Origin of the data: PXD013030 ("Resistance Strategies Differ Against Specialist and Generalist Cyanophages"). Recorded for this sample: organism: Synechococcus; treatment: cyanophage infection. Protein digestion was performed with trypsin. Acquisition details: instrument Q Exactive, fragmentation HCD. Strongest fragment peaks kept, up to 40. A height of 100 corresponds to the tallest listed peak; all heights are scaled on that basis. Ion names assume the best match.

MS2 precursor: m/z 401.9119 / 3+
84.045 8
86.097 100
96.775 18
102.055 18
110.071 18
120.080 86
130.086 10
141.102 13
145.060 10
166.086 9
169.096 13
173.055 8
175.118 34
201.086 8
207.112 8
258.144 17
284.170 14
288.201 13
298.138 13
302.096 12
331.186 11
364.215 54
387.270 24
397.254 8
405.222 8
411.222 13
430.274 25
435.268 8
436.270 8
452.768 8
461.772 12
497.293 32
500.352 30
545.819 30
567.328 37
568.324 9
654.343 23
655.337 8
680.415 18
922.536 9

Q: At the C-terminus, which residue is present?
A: R, that is, arginine.

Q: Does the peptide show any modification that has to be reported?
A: No reportable modification.

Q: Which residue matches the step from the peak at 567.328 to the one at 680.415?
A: Spacing 113.087 -> leucine or isoleucine (L/I), residue mass 113.084.

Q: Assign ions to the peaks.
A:
* 175.118 = y1+ +R
* 430.274 = y4+ +ALA
* 567.328 = y5+ +H
* 284.170 = y5++
* 680.415 = y6+ +I
* 397.254 = y7++ +L
* 922.536 = y8+ +E
* 461.772 = y8++
* 497.293 = y9++ +A
* 545.819 = y10++ +P
* 364.215 = y10+++
* 411.222 = b4+
* 452.768 = y8-H2O++
* 141.102 = internal PA-CO
* 169.096 = internal PA
* 201.086 = internal AE
* 298.138 = internal PAE
* 435.268 = internal LIHA
* 84.045 = imm. E-H2O
* 86.097 = imm. L/I
* 102.055 = imm. E
* 110.071 = imm. H

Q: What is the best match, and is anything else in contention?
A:
1) IPAELIHALAR | 0.99